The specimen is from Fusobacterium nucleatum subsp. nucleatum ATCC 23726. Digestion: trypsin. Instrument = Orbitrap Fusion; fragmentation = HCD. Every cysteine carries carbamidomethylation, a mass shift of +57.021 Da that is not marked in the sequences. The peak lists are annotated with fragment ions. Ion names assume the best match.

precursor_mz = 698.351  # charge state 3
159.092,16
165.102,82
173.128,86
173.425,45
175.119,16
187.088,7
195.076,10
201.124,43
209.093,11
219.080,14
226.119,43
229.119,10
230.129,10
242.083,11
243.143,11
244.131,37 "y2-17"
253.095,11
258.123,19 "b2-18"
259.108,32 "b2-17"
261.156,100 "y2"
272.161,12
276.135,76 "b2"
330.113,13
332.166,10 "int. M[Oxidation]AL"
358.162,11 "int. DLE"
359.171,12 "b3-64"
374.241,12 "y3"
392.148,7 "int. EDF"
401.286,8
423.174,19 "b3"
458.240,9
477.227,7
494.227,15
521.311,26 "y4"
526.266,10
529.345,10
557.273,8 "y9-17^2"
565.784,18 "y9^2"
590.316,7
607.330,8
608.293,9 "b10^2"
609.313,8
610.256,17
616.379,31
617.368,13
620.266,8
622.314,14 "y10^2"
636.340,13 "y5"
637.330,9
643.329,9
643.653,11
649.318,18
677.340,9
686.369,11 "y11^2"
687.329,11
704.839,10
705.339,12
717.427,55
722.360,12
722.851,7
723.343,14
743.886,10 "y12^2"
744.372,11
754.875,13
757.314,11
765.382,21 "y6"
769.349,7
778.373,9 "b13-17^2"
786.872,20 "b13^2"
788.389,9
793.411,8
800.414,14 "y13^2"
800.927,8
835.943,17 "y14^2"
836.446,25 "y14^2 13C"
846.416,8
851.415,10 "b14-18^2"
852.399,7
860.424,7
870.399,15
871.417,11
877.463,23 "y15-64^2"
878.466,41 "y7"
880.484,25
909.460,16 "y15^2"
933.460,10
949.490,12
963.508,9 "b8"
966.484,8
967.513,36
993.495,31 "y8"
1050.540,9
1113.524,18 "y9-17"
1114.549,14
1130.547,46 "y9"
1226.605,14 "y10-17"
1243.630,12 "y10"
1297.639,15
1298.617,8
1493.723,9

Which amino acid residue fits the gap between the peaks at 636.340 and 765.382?
The match is glutamate (E): gap 129.042, residue mass 129.043.

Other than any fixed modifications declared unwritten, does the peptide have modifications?
Reportable modification: yes; oxidation on M3.

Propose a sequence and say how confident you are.
FQM[Oxidation]ALDKIHDLEDFINK 99%
Another precursor seems to contribute: TVAWYDNEM[Oxidation]SYTSQLIR (3+), giving y1 175.119, b2 201.124, b3 272.161, y3 401.286, b4 458.240, y4 529.345, y5 616.379, y6 717.427